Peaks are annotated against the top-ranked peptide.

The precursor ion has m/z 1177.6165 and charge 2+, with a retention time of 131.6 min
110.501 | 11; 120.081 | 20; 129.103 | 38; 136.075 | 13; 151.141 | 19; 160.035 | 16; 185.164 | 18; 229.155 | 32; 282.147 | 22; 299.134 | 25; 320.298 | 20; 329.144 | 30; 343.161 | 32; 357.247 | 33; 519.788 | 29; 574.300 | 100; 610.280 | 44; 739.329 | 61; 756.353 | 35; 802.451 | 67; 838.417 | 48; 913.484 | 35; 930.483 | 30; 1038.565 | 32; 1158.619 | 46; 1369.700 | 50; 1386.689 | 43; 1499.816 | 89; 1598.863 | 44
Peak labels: {"120.081": "imm(F)", "229.155": "y2+", "299.134": "internal-PNS", "329.144": "b4+", "343.161": "internal-NEV", "357.247": "y3+", "574.300": "internal-PNSFK", "610.280": "b7-NH3+", "739.329": "b8-NH3+", "756.353": "b8+", "802.451": "y7+", "913.484": "y8-NH3+", "1158.619": "y10+", "1369.700": "y12-NH3+", "1499.816": "y13+", "1598.863": "y14+"}
Proposed sequence: GGVDLANEVLEVIDQPNSFKPL (probable, 90%)
Modifications: none
Share of listed intensity explained: 69%
Bond coverage: 7 of 21
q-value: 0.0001
Protein's organism: Staphylococcus aureus
Observed mass: 2353.218 Da

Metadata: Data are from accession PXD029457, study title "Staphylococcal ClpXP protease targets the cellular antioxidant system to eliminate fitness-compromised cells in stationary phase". In terms of species, the sample is from Staphylococcus aureus. The protein sample was treated with trypsin for digestion. The measurements were made on Orbitrap Fusion Lumos.